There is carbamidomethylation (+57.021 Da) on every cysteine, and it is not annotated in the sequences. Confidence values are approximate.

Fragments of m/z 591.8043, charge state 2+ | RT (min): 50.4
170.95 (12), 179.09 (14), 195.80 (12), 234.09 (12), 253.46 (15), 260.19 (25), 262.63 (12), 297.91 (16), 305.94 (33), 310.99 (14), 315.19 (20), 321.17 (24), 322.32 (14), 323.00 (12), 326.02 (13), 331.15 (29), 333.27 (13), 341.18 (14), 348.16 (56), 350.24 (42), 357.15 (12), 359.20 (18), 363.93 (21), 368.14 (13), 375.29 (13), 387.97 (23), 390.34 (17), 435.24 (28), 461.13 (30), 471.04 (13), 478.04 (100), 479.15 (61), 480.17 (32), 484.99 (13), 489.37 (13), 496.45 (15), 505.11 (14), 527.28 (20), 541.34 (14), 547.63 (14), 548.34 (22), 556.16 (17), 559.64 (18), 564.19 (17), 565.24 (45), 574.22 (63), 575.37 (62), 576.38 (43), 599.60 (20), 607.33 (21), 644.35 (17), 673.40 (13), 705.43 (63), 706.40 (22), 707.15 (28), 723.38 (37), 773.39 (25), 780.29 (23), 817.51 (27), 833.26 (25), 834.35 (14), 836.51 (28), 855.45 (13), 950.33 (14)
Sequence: [Gln->pyro-Glu]-QTHQLMINSK, probability 99%
Modifications: cyclisation to pyroglutamate on the N-terminus
Elemental formula: C50H83N15O16S
Theoretical neutral mass: 1181.5863 Da
Share of listed intensity explained: 23%
Bonds covered: 5 of 9
From protein: Multidrug export protein EmrA (emrA, P27303)
Organism: Escherichia coli
Measured neutral mass: 1181.594 Da
Order not fixed by the main ion series: Q1-H3, L5-M6, S9-K10
Peak identities: 234.09 = y2+, 348.16 = y3+, 461.13 = y4+, 705.43 = y6+, 833.26 = y7+, 350.24 = b3+, 478.04 = b4+, 706.40 = y6+ isotope, 834.35 = y7+ isotope

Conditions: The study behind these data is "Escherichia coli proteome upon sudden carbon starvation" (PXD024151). Source species: Escherichia coli. Experimental condition: material: cells. Digestion of the proteins employed trypsin. Tandem mass spectra were obtained on LTQ Orbitrap Elite by means of CID fragmentation. Fragment masses are of low resolution, good to about 0.5 m/z.